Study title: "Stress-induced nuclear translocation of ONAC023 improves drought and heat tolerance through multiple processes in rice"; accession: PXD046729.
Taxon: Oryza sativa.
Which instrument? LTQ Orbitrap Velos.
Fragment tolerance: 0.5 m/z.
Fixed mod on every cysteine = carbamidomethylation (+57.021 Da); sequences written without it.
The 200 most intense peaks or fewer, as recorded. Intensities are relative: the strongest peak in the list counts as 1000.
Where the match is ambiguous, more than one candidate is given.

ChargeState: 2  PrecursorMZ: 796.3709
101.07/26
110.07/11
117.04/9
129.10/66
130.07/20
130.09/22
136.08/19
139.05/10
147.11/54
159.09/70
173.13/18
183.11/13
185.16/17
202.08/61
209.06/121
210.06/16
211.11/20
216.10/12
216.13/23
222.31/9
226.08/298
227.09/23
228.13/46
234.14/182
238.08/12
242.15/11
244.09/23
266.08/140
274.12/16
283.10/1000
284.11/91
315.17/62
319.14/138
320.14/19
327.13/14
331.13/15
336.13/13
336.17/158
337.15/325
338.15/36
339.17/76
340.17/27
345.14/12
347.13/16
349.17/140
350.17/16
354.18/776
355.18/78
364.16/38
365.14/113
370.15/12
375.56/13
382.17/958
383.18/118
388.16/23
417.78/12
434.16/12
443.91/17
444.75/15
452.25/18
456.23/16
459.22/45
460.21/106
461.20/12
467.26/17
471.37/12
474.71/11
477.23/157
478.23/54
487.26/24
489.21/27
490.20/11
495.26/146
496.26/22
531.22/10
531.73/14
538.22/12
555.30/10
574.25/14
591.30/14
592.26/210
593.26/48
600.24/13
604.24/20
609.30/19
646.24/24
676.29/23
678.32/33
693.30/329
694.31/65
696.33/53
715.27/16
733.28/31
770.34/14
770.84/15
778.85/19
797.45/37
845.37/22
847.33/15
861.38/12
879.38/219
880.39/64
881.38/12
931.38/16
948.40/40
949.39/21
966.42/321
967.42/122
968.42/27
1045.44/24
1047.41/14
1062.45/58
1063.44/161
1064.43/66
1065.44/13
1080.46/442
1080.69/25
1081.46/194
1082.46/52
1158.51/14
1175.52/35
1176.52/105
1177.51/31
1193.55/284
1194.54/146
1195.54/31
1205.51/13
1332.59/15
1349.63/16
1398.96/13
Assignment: no peptide assigned
Precursor neutral mass: 1590.727 Da